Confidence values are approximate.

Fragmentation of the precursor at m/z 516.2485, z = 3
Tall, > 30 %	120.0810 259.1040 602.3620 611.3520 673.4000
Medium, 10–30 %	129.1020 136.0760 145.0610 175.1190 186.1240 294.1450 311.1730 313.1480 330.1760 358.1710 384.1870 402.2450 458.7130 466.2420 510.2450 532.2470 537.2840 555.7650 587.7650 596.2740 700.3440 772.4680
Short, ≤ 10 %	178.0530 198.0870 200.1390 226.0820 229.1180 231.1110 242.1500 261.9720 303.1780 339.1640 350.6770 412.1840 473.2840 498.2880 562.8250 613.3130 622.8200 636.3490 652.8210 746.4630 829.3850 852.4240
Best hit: QNIQFSEYSM(ox)RK
Posterior probability: 99%
Close rivals: nothing close
Monoisotopic mass: 1545.7246 Da
Error: -0.6 ppm
Intensity explained: 36%
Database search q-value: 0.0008
Order taken from the database: Q1-N2, S9-K12
Interpreted peaks: {"120.0810": "imm. F", "129.1020": "y1-H2O+", "136.0760": "imm. Y", "226.0820": "b2-NH3+", "339.1640": "b3-NH3+", "350.6770": "y5++", "458.7130": "y7++", "466.2420": "b4-H2O+", "473.2840": "y4-CH4SO+", "510.2450": "p-H2O+++", "532.2470": "y8++", "537.2840": "y4+", "587.7650": "y9-NH3++", "596.2740": "y9++", "613.3130": "b5-H2O+", "636.3490": "y5-CH4SO+", "652.8210": "y10++", "700.3440": "y5+", "829.3850": "y6+", "852.4240": "y7-CH4SO+"}

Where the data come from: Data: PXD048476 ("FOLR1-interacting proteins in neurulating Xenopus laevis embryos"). The biological material was derived from Xenopus laevis. Peptides were generated by digestion with trypsin. Instrument = Q Exactive.